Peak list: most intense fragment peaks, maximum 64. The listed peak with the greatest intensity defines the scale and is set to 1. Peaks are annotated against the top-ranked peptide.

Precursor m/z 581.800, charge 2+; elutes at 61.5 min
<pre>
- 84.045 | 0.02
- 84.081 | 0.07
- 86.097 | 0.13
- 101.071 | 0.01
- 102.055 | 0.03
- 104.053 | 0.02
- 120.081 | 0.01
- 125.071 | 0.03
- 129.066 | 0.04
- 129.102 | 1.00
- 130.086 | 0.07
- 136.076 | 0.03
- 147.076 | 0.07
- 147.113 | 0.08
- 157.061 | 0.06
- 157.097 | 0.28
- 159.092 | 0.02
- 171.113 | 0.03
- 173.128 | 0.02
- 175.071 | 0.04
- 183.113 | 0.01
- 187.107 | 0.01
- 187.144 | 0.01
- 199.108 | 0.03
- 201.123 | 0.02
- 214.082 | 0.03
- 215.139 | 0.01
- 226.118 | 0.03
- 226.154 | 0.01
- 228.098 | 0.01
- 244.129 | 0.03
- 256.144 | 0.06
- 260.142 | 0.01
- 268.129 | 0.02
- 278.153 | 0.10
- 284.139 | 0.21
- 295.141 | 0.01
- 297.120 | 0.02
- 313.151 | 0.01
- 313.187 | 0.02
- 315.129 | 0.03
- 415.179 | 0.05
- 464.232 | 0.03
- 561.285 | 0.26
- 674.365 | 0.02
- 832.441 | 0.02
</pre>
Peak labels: 147.11 = y1 +K, 278.15 = y2 +M, 464.23 = y3 +W, 561.29 = y4 +P, 674.37 = y5 +I, 832.44 = y7 +GT, 157.10 = b2 +GV, 244.13 = b3 +S, 130.09 = y1-NH3, 260.14 = y2-H2O, 226.12 = b3-H2O, 313.15 = b4-H2O, 129.10 = a2, 147.08 = internal SS-CO, 157.06 = internal SS-H2O, 175.07 = internal SS, 187.11 = internal VS, 187.14 = internal TI-CO, 215.14 = internal TI, 256.14 = internal PW-CO, 284.14 = internal PW, 415.18 = internal PWM, 84.08 = immonium K-NH3, 86.10 = immonium L/I, 104.05 = immonium M, 159.09 = immonium W
Candidates:
* GVSSGTIPWMK (99%)
Modifications: none
Calculated monoisotopic mass: 1161.5852 Da
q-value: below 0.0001
Protein: Ribonucleoside-diphosphate reductase (BG04_1875, A0A0B6AI11)
Protein positions: 271-281
Species: Priestia megaterium
Order not shown by the fragments: G1-V2, G5-T6

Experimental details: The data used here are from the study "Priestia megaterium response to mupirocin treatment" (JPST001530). Biological source: Priestia megaterium NBRC 15308 = ATCC 14581. Proteomic analysis of Priestia megaterium cells on a Q Exactive mass spectrometer. Recorded for this sample: strain: NBRC 15308 (ATCC 14581). The proteins had been digested by trypsin. Spectra were acquired on Q Exactive.